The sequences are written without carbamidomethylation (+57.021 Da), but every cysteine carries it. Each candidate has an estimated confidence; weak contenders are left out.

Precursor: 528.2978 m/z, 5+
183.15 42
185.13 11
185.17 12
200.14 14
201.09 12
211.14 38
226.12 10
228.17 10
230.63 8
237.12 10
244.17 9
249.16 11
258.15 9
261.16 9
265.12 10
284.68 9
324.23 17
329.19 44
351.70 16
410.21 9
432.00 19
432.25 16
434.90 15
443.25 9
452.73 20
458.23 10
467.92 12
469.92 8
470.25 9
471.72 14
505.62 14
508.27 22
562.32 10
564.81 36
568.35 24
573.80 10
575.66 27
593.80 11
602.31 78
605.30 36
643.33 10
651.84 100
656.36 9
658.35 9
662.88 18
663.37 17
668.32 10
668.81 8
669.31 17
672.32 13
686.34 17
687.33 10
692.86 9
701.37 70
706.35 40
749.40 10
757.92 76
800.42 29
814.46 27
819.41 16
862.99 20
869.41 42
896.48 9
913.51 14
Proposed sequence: VKAEEDKIPLLVVGNKSDLEERR
Probability: 99%
Not ruled out: -
Mods: none | Calculated mass: 2636.4497 Da | Error: +1.1 ppm | Intensity explained: 52% | Backbone bonds with an ion: 13 of 22 | Order not shown by the fragments: V1-K2, A3-D6, N15-K16, S17-D18, L19-E20, E21-R23
Fragment ions:
y11++	651.84
y10++	602.31
y13++	757.92
y12++	701.37
b2-NH3+	211.14
b7+	800.42
y15+++	575.66
y14++	814.46
y7++	452.73
y15++	862.99
int. IPL	324.23
y5++	351.70
y11+++	434.90
y13+++	505.62
int. KA	200.14
b6+	672.32
int. AE	201.09
y12+++	467.92
y10-NH3++	593.80
y13-NH3++	749.40
b2+	228.17
y11-NH3++	643.33
b10++	562.32
y9++	573.80
b8-NH3+	896.48
y12-NH3++	692.86
y3++	230.63

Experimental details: The material is from Homo sapiens. The sample: material: extracellular vesicles from monocyte-derived macrophages. The enzyme used for digestion was trypsin. These are HCD spectra.